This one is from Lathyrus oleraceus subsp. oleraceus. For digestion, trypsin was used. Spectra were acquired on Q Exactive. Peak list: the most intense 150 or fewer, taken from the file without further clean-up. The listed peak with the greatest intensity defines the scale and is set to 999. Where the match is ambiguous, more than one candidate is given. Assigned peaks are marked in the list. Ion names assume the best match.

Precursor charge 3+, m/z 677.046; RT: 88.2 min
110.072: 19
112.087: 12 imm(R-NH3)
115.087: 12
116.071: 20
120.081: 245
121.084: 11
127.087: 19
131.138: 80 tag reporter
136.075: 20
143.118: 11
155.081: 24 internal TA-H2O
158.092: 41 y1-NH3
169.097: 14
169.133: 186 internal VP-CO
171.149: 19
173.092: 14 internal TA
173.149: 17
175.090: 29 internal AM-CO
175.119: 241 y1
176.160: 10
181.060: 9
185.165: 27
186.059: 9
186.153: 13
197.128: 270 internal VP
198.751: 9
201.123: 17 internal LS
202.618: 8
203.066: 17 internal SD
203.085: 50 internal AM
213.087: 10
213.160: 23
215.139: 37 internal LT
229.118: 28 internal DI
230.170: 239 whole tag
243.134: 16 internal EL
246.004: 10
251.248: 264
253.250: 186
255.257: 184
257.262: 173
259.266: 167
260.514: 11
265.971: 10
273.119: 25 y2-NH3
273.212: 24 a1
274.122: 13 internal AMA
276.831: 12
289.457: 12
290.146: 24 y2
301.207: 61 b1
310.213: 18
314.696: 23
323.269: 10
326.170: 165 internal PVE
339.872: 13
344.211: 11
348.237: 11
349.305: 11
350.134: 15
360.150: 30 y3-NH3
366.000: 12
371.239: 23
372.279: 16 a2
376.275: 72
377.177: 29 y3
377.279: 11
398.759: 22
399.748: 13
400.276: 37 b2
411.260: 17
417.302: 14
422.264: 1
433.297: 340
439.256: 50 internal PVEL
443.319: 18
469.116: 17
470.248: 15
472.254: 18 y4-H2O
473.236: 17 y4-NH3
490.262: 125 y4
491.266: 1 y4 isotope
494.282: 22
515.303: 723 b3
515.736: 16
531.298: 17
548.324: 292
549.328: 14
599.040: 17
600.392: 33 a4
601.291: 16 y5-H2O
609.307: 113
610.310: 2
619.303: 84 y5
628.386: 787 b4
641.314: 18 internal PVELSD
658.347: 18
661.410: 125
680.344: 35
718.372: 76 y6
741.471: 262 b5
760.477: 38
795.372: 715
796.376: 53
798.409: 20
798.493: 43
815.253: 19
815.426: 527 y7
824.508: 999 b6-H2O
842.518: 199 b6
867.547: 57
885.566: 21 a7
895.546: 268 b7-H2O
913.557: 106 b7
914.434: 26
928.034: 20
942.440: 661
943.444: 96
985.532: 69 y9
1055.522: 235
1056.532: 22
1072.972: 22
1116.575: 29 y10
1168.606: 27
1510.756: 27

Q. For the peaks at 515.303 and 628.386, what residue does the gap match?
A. Delta = 113.083; match: leucine or isoleucine (L/I) (residue mass 113.084).

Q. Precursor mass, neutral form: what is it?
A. With 1.00728 as the proton mass, (m/z − 1.00728) × 3 = 2028.116 Da.

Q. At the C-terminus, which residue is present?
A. Arginine (R).

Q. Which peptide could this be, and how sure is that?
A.
1. (+229.16)-AVDILTAMAVPVELSDR [almost certain]